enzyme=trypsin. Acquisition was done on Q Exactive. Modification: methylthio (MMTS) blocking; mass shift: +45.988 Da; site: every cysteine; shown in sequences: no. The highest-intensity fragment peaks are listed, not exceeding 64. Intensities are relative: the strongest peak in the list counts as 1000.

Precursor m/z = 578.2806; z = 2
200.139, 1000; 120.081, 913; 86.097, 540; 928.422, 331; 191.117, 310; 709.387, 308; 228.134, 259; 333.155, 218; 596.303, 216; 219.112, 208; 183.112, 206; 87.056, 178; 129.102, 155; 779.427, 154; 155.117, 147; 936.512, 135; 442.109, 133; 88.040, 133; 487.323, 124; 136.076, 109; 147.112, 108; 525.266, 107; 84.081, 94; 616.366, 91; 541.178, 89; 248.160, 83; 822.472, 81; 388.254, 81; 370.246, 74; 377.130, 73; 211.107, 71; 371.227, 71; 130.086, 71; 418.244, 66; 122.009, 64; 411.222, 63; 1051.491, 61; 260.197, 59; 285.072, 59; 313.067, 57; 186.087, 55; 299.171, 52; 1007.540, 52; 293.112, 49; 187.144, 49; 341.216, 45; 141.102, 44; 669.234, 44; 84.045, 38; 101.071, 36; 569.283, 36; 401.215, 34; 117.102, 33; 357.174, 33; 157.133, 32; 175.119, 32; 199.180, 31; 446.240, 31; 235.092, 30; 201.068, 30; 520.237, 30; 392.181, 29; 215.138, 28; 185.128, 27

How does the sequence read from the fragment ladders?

Precursor m/z 578.2806, charge 2+, neutral mass 1154.547 Da.

In the y series, reading runs from the C-terminus and begins at water plus a proton (19.018):
y1 147.112: +128.094 = K
y2 260.197: +113.085 = L/I
y3 388.254: +128.057 = Q
y4 487.323: +99.069 = V
y5 616.366: +129.043 = E
y6 779.427: +163.061 = Y
y7 928.422: +148.995 = C(+45.99)
Going from the last y ion to the whole peptide (MH+): 227.13 = a gap (could be A + R, or L/I + N, or Q + V, in either order)

b series | from N-terminus | start H+ (1.007):
b2 228.134: +227.127 = a gap (could be A + R, or L/I + N, or Q + V, in either order)
b3 377.130: +148.996 = C(+45.99)
b5 669.234: +292.104 = a gap (could be E + Y, in either order)

The steps fix [227.127]CYEVQLK, where a mass stands for residues that they leave open. L stands for leucine or isoleucine, which have the same mass.

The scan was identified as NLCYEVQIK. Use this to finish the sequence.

227.127 Da is NL, whose residues add up to 227.127.
The peptide's calculated mass is 1154.546 Da.

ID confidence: 0.99
What each peak is:
m/z 84.05: immonium E-18
m/z 84.08: immonium K-17
m/z 86.10: immonium L/I
m/z 87.06: a1
m/z 101.07: immonium Q
m/z 129.10: y1-18
m/z 130.09: y1-17
m/z 136.08: immonium Y
m/z 147.11: y1
m/z 200.14: a2
m/z 211.11: b2-17
m/z 228.13: b2
m/z 260.20: y2
m/z 285.07: CY-28 internal
m/z 293.11: YE internal
m/z 313.07: CY internal
m/z 341.22: VQI internal
m/z 357.17: EVQ internal
m/z 370.25: y3-18
m/z 371.23: y3-17
m/z 377.13: b3
m/z 388.25: y3
m/z 392.18: YEV internal
m/z 442.11: CYE internal
m/z 487.32: y4
m/z 520.24: YEVQ internal
m/z 541.18: CYEV internal
m/z 616.37: y5
m/z 669.23: b5
m/z 779.43: y6
m/z 928.42: y7